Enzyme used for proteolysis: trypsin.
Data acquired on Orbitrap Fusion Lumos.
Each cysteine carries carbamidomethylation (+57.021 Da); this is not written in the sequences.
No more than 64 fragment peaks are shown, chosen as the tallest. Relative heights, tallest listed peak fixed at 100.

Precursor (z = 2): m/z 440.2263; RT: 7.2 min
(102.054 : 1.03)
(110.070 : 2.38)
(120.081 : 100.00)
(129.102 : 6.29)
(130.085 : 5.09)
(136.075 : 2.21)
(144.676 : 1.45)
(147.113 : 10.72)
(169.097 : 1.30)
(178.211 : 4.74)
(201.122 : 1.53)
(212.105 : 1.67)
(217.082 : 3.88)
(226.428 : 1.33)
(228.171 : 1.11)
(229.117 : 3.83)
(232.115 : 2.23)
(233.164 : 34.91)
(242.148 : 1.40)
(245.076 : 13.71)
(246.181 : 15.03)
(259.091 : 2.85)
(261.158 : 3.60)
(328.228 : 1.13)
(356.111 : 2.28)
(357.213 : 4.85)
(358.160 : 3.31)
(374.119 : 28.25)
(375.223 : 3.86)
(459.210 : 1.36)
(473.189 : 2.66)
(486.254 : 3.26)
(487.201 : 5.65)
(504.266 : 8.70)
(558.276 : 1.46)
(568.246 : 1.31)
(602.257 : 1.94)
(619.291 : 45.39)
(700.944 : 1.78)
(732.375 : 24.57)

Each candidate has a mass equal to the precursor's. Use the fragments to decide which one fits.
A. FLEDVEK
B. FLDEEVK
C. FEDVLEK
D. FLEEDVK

Choice B, FLDEEVK. Number of matched b and y ions: 5 for A, 7 for B, 2 for C and 5 for D.

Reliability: 99%
Fragment annotation: y1 = 147.113, y2 = 246.181, y3 = 375.223, y4 = 504.266, y5 = 619.291, y6 = 732.375, b2 = 261.158, y1-H2O = 129.102, y1-NH3 = 130.085, y2-H2O = 228.171, y3-H2O = 357.213, y4-H2O = 486.254, a2 = 233.164, LD-CO internal = 201.122, DE-CO internal = 217.082, LD internal = 229.117, DE internal = 245.076, EE internal = 259.091, DEE-H2O internal = 356.111, LDE internal = 358.160, DEE internal = 374.119, DEEV internal = 473.189, LDEE internal = 487.201, imm. E = 102.054, imm. F = 120.081